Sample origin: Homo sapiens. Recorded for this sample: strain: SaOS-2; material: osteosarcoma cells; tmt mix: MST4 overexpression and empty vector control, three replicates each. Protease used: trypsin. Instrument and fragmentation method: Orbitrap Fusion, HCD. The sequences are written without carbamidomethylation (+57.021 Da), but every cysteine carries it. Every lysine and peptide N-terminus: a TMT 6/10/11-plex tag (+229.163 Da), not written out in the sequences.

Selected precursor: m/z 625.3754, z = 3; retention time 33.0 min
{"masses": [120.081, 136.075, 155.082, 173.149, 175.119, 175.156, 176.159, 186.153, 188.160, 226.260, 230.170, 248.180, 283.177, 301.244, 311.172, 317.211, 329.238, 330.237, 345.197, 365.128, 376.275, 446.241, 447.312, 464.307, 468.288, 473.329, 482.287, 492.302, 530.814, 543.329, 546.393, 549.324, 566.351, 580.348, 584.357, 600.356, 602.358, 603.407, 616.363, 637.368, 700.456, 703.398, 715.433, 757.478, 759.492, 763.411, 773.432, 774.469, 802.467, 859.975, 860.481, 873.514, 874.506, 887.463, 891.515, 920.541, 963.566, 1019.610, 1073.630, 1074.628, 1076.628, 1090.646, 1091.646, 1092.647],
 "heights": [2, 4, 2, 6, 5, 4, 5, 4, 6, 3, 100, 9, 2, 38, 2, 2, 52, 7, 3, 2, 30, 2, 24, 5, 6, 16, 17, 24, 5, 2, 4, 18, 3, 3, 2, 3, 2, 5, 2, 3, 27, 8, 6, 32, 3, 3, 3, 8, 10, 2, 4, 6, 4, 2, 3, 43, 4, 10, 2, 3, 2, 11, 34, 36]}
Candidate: DKFNPVNQPK [90%]
Chemical formula: C77[13C]12H143N18[15N]3O22
Precursor neutral mass: 1873.104 Da
Order not shown by the fragments: K2-N4
Annotated peaks: 120.081 F immonium; 230.170 cleaved tag; 345.197 b1+; 376.275 y1+; 473.329 y2+; 482.287 b4++; 530.814 b5++; 580.348 b6++; 584.357 y3-NH3+; 637.368 b7++; 715.433 y4+; 963.566 b4+